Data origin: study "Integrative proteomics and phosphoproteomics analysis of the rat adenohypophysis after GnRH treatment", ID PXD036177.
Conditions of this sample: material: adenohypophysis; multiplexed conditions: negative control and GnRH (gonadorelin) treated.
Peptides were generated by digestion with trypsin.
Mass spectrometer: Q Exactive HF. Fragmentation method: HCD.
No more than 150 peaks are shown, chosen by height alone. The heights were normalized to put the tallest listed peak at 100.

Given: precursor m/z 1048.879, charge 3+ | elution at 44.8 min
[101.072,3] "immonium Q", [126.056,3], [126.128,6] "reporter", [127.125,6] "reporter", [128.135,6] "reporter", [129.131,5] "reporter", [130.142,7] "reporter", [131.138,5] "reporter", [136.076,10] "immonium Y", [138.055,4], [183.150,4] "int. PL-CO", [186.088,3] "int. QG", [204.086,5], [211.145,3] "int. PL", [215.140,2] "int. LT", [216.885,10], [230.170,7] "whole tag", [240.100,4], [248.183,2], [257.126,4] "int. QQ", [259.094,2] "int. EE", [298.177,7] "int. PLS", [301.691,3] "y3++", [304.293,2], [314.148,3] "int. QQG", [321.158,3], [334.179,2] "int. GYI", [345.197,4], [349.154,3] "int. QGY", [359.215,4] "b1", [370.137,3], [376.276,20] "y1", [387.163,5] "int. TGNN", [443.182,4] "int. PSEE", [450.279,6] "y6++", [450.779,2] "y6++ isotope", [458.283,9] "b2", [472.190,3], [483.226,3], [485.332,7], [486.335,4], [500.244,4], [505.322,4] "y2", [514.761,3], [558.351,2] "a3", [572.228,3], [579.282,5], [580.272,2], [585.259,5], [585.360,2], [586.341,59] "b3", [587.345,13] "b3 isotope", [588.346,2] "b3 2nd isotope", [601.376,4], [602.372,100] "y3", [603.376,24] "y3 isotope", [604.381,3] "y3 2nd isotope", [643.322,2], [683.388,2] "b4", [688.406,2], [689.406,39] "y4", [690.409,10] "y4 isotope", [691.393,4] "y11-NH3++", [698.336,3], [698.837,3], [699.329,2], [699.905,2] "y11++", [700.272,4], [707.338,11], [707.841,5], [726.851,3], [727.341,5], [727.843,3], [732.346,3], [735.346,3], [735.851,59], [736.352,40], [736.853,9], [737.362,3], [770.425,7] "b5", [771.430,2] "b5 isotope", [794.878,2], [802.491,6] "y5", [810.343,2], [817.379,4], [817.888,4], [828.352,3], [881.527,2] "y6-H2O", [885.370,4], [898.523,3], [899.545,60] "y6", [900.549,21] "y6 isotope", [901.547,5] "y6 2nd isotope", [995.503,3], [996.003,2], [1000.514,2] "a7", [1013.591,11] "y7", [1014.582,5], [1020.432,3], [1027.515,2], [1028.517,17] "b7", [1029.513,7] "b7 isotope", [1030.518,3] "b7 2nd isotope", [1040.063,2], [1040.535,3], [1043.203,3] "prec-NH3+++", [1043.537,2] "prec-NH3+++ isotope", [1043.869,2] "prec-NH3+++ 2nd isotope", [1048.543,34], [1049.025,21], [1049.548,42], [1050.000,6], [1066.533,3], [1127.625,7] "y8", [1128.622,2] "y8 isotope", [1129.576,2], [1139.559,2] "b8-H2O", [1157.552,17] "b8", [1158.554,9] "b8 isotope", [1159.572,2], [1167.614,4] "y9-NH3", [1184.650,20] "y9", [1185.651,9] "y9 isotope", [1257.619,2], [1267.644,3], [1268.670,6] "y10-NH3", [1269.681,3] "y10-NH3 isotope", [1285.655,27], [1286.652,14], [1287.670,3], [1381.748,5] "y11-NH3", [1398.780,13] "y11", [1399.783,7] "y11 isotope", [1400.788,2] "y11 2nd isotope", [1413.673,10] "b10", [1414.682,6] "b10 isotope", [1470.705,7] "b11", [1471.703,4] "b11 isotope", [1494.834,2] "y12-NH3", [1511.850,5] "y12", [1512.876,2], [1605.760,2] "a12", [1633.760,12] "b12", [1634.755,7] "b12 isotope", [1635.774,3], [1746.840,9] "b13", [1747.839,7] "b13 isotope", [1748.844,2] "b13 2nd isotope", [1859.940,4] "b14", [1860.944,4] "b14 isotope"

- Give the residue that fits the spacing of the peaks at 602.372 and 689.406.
  The spacing comes out at 87.034. That corresponds to serine (S), residue mass 87.032.

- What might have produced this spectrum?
  [+229.1629]-EVQPSEEEQQGYILTGNNPLSPEK[+229.1629] 99%

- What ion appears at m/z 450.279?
  Assignment for m/z 450.279: y6++, i.e. the last 6 residues (PLSPEK), charge 2+.